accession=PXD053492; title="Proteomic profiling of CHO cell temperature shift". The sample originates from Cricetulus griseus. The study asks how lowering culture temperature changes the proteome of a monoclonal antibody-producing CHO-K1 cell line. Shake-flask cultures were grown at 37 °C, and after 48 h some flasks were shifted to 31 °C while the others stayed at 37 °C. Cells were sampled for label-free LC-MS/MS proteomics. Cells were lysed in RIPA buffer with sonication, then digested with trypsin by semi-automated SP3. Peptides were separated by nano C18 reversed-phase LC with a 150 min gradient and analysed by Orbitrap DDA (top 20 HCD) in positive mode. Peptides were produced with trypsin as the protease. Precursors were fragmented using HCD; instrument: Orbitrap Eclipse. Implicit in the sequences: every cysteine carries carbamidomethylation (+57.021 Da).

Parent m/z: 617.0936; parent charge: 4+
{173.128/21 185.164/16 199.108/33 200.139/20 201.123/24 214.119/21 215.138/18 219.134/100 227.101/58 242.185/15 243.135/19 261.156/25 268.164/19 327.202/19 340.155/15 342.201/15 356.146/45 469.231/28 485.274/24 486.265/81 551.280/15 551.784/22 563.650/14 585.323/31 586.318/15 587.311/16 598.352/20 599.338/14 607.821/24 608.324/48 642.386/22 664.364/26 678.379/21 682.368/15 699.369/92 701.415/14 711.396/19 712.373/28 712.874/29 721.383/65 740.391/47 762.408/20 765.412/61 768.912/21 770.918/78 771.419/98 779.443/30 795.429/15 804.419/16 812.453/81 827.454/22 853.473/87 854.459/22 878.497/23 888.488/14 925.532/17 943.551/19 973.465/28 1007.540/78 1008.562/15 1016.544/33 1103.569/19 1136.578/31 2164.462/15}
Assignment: [Acetyl]-ATLKDQLIVNLLKEEQTPQNK
Probability: 95%
Alternatives: none close
Modifications: acetylation on the N-terminus; Precursor mass error: -3.4 ppm; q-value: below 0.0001
Annotation: {"261.156": "y(2)+", "486.265": "y(4)+", "587.311": "y(5)+", "973.465": "y(8)+", "551.280": "y(9)++", "607.821": "y(10)++", "664.364": "y(11)++", "721.383": "y(12)++", "770.918": "y(13)++", "827.454": "y(14)++", "699.369": "b(6)+", "812.453": "b(7)+", "925.532": "b(8)+", "712.373": "y(12)-H2O++", "712.874": "y(12)-NH3++", "762.408": "y(13)-NH3++", "795.429": "b(7)-NH3+", "327.202": "int. IVN", "485.274": "int. LKDQ", "771.419": "y(13)++ isotope"}